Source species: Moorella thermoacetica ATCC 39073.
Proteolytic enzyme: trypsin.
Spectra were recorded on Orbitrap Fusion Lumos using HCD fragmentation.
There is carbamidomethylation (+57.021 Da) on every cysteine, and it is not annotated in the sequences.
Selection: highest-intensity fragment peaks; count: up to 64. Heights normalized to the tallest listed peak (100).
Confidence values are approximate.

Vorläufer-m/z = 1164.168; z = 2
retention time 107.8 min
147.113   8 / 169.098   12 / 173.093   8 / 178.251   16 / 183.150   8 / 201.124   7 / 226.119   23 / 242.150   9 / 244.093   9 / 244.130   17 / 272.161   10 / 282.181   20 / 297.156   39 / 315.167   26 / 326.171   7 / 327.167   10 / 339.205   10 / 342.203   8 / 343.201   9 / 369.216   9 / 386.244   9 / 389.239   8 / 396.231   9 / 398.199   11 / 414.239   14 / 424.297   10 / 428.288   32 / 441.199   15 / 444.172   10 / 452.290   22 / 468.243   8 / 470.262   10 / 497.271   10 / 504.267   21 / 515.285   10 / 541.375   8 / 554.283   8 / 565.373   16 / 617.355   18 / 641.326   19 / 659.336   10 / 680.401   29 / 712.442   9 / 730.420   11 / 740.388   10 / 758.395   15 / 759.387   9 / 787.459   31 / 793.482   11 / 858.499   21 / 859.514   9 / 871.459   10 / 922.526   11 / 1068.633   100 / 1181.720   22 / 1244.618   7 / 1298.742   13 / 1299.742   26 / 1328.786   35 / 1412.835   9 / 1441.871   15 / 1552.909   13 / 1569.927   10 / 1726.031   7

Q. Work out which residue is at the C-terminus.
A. K, lysine.

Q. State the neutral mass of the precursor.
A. Mass (neutral) 2326.321 Da, computed as (m/z − 1.00728) × 2.

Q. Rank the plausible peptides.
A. AATAVTSGVQIFLPLAGLIDLEK
Estimated confidence: 0.99

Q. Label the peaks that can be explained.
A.
147.113	y(1)
173.093	int AT
201.124	int VT
226.119	b(3)-18
242.150	int QI
244.130	b(3)
272.161	int TAV
282.181	int PLA
297.156	b(4)-18
315.167	b(4)
339.205	int PLAG
343.201	int ATAV
386.244	a(5)
389.239	y(3)
396.231	b(5)-18
414.239	b(5)
452.290	int PLAGL
497.271	b(6)-18
504.267	y(4)
515.285	b(6)
565.373	int PLAGLI
617.355	y(5)
641.326	b(8)-18
659.336	b(8)
712.442	y(13)-18^2+
740.388	b(9)-18
787.459	y(7)
858.499	y(8)
1068.633	y(10)
1181.720	y(11)
1328.786	y(12)
1441.871	y(13)
1552.909	y(14)-17
1569.927	y(14)
1726.031	y(16)
Likely co-fragmented peptide: LLDQEAMLLPLDDLGFLPAIK (2+), giving b(3) 342.203, y(4) 428.288, b(4) 470.262, y(5) 541.375, y(12) 1298.742